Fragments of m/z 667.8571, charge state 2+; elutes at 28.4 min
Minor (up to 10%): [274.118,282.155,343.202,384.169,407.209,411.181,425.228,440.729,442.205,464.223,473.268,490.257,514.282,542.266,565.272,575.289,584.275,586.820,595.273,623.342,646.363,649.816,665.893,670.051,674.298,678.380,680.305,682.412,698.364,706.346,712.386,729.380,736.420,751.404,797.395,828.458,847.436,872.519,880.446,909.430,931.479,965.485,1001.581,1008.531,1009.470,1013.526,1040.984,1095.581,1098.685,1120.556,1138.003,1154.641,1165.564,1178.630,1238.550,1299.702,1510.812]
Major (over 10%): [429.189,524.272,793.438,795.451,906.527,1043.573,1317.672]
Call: YQHIGLVAMFR (99%)
Modifications: none
Chemical formula: C62H95N17O14S
Calculated monoisotopic mass: 1333.6965 Da
Intensity explained: 51%
Cleavages seen: 7 of 10
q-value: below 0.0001
Species: Homo sapiens
Observed mass: 1333.700 Da
Order not shown by the fragments: Y1-Q2, A8-M9, F10-R11
Explained peaks: y4 524.272, y5 623.342, y6 736.420, y7 793.438, y8 906.527, y9 1043.573, b3 429.189, b4 542.266, b6 712.386, b9 1013.526, b2-H2O 274.118, b3-H2O 411.181, a4 514.282

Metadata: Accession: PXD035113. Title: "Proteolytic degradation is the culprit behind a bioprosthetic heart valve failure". In terms of species, the sample is from Homo sapiens. Protease: trypsin. Instrument = maXis.